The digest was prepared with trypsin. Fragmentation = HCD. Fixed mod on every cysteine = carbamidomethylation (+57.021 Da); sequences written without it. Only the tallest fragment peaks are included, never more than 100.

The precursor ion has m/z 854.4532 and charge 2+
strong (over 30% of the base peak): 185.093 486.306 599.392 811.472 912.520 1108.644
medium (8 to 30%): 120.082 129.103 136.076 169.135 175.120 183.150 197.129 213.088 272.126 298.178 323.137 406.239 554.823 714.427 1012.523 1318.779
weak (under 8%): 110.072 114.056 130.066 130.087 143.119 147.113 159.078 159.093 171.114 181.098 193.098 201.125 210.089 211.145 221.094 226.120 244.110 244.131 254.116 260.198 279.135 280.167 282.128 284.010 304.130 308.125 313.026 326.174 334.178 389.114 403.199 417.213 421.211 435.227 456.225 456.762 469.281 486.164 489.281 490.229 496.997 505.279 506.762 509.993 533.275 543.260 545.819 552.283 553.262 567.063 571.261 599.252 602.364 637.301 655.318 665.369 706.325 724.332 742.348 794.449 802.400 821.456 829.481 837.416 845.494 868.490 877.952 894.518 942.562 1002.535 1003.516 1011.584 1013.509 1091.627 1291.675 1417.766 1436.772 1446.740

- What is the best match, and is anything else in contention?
  AASCPLPVTPDLPTLR - fairly confident, 90%

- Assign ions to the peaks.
  159.08,AS internal
169.14,PV-CO internal
175.12,y(1)
183.15,PL-CO internal
185.09,PD-CO internal
197.13,PV internal
201.13,VT internal
211.15,PL internal
213.09,PD internal
280.17,PVT-H2O internal
298.18,PVT internal
326.17,PDL internal
456.76,y(8)^2
469.28,y(4)-NH3
486.31,y(4)
545.82,y(10)-H2O^2
554.82,y(10)^2
599.39,y(5)
602.36,y(11)-H2O^2
794.45,y(7)-NH3
811.47,y(7)
894.52,y(8)-H2O
912.52,y(8)
1011.58,y(9)
1108.64,y(10)
1318.78,y(12)

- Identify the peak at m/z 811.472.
  m/z 811.472 = y(7); the last 7 residues (PDLPTLR), charge 1+.